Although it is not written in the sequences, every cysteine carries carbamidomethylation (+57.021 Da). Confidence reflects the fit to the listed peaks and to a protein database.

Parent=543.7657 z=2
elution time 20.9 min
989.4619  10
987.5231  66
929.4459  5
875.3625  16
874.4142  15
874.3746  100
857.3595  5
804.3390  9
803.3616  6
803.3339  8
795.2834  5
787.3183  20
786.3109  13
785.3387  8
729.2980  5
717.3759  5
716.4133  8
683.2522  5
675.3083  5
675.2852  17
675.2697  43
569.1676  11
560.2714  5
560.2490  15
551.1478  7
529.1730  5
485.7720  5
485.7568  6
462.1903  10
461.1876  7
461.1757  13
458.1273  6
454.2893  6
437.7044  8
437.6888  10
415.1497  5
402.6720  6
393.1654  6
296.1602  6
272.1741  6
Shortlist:
* VLAQDVY[+79.9663]AK (prob. 99%)
Chemical formula: C46H76N11O17P; Cleavages seen: 5 of 8; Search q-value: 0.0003; From protein: Gephyrin (GPHN, Q9NQX3); Residues: 354-362
Annotation: 461.1757 y3 +Y[+79.9663]AK | 560.2490 y4 +V | 675.2697 y5 +D | 803.3339 y6 +Q | 874.3746 y7 +A | 437.6888 y7^2 | 786.3109 y6-17 | 393.1654 y6-18^2 | 857.3595 y7-17 | 529.1730 int. DVY[+79.9663]A

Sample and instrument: The sample originates from Homo sapiens. Recorded for this sample: strain: HEK293T; material: cell lysate; extract: TiO2 phosphopeptide enrichment. Peptides were produced with trypsin as the protease.